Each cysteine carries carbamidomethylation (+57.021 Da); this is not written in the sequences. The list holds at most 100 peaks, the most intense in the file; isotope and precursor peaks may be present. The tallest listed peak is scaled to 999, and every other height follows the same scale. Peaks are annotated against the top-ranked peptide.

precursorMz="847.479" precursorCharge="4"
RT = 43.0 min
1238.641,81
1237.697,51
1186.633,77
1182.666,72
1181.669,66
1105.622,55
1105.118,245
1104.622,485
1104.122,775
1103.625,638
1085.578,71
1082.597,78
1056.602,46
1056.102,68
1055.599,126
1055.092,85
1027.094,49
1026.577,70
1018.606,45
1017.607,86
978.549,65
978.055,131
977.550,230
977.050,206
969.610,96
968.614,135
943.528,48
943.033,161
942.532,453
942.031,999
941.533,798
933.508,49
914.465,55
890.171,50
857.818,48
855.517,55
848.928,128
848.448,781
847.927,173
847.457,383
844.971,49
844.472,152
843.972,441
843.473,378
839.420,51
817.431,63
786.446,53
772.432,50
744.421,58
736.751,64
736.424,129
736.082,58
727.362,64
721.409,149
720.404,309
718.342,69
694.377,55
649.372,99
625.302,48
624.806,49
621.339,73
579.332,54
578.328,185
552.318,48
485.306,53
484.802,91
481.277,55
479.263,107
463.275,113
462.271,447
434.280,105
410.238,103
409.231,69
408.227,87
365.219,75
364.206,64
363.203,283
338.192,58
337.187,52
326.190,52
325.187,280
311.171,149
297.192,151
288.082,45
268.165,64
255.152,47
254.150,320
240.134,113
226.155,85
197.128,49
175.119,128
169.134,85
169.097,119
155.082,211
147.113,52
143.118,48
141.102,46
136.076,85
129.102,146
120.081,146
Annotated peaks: 175.119 y1, 855.517 y7, 968.614 y8, 484.802 y8++, 744.421 y13++, 843.473 y15++, 941.533 y17++, 977.050 y18++, 1026.577 y19++, 1055.092 y20++, 1103.625 y21++, 736.082 y21+++, 240.134 b3, 311.171 b4, 408.227 b5, 479.263 b6, 621.339 b8, 720.404 b9, 1082.597 b13, 1181.669 b14, 141.102 internal-AP-CO, 155.082 internal-PG, 169.097 internal-AP, 169.134 internal-VP-CO, 197.128 internal-VP, 254.150 internal-VPG, 268.165 internal-AVP, 325.187 internal-AVPG, 337.187 internal-APAP, 363.203 internal-PPPA, 365.219 internal-AVPP, 410.238 internal-PAAAV, 462.271 internal-PPPAV, 120.081 imm F, 255.152 internal-VPG isotope, 326.190 internal-AVPG isotope, 364.206 internal-PPPA isotope, 463.275 internal-PPPAV isotope, 485.306 y8++ isotope, 721.409 b9 isotope, 843.972 y15++ isotope, 844.472 y15++ 2nd isotope, 844.971 y15++ 3rd isotope, 942.031 y17++ isotope, 942.532 y17++ 2nd isotope, 943.033 y17++ 3rd isotope, 969.610 y8 isotope, 977.550 y18++ isotope, 978.055 y18++ 2nd isotope, 978.549 y18++ 3rd isotope, 1055.599 y20++ isotope, 1056.102 y20++ 2nd isotope, 1056.602 y20++ 3rd isotope, 1104.122 y21++ isotope, 1104.622 y21++ 2nd isotope, 1105.118 y21++ 3rd isotope, 1182.666 b14 isotope
Peptide: AAPAPAAAVPPPAVPGVAPVPTGVFTDIPISNIRR
Reliability: 0.98
Mods: none; Calculated mass: 3385.8874 Da; Bonds covered: 17 of 34; Order not shown by the fragments: A1-P3, P10-A13, P19-V20, P21-T22, G23-D27, P29-R34

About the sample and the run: Organism(s): Equus caballus. Sample details: material: embryo (conceptus). Proteins were digested with trypsin. Fragmentation by HCD; spectra measured on Q Exactive HF.